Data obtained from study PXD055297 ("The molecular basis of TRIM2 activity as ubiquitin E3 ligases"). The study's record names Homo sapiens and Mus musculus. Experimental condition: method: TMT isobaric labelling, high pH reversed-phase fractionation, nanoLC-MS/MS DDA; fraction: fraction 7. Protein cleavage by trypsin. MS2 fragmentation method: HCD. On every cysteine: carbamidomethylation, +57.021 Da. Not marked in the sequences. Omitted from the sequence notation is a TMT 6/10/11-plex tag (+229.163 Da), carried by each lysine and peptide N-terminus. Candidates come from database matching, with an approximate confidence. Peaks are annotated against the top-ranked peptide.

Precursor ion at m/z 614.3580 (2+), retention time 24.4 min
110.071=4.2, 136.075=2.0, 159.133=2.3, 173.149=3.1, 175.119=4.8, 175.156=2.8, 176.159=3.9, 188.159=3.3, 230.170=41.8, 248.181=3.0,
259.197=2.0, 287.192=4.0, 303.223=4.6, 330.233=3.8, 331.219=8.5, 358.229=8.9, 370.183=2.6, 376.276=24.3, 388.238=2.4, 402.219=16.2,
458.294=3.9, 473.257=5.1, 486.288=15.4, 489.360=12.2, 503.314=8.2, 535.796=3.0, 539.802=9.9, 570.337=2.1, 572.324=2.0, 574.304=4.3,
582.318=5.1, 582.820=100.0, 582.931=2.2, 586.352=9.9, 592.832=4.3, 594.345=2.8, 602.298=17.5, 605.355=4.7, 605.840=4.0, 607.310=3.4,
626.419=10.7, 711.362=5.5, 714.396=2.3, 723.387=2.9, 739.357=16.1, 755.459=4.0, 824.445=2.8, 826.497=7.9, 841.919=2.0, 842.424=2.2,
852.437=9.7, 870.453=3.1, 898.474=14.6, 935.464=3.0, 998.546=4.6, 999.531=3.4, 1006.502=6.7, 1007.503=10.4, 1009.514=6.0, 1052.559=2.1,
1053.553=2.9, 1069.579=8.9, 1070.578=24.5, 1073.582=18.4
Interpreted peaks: 376.276 [y1], 489.360 [y2], 626.419 [y3], 755.459 [y4], 826.497 [y5], 287.192 [b1], 402.219 [b2], 473.257 [b3], 602.298 [b4], 739.357 [b5], 370.183 [b5^2+], 852.437 [b6], 259.197 [a1], 574.304 [a4], 711.362 [a5], 824.445 [a6], 605.355 [prec-H2O^2+], 605.840 [prec-NH3^2+], 110.071 [H immonium], 230.170 [whole tag]
Hits:
- GDAEHLK (very high)
Elemental formula: C48[13C]8H92N12[15N]2O16 | Precursor error: -0.8 ppm | Backbone bonds with an ion: 6 of 6 | Source protein: Testis-expressed protein 10 (Tex10, Q3URQ0) | Residues the ladder does not order: none